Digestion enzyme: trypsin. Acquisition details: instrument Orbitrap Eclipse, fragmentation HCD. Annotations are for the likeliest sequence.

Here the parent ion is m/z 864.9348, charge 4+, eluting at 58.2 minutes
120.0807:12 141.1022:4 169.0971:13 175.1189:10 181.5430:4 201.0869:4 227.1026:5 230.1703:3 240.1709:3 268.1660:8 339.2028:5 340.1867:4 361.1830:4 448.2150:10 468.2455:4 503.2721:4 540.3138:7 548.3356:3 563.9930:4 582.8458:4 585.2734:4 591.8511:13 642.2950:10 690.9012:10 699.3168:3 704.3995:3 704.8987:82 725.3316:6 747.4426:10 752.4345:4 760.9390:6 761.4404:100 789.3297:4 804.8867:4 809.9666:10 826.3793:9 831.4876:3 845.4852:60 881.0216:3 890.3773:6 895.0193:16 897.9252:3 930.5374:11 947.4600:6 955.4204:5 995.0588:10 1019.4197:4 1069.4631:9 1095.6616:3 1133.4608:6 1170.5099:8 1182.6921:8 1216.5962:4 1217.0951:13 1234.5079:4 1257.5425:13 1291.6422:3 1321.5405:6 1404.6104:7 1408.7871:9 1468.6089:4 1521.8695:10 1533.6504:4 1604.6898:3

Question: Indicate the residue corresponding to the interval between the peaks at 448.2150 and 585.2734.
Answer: Here the gap is 137.0584, a match for histidine (H) with its residue mass of 137.0589.

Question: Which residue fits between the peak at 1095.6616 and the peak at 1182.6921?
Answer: Observed 87.0305, residue mass 87.0320, matched to serine (S).

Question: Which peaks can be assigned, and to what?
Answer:
ion	m/z
y1	175.1189
y3	361.1830
y4	448.2150
y5	585.2734
y6	642.2950
y7	789.3297
y8	890.3773
y9	1019.4197
y10	1133.4608
y11	1234.5079
y12	1321.5405
y13	1468.6089
b6	1095.6616
b6^2	548.3356
b7	1182.6921
b7^2	591.8511
b9	1408.7871
b9^2	704.8987
b10	1521.8695
b10^2	761.4404
b11^2	809.9666
b12^2	845.4852
b13^2	895.0193
b14^2	930.5374
b15^2	995.0588
y7-CH4SO	725.3316
y8-CH4SO	826.3793
y9-CH4SO	955.4204
y10-CH4SO	1069.4631
y11-CH4SO	1170.5099
y12-CH4SO	1257.5425
y13-CH4SO	1404.6104
y14-CH4SO	1533.6504
y15-CH4SO	1604.6898
b7-H2O^2	582.8458
b10-H2O^2	752.4345
int(PA-CO)	141.1022
int(PA)	169.0971
int(AE)	201.0869
int(PE)	227.1026
int(PAV)	268.1660
int(PAVA)	339.2028
int(PEL)	340.1867
int(PAVAE)	468.2455
immonium F	120.0807

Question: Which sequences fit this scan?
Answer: (tmtpro)-FRLNFLSPELPAVAEFSTNETM(ox)GHSADR
Reliability: firm, 99%
Could also be: none

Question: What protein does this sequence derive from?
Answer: Trifunctional enzyme subunit beta, mitochondrial (Hadhb, Q99JY0), residues 203 to 230.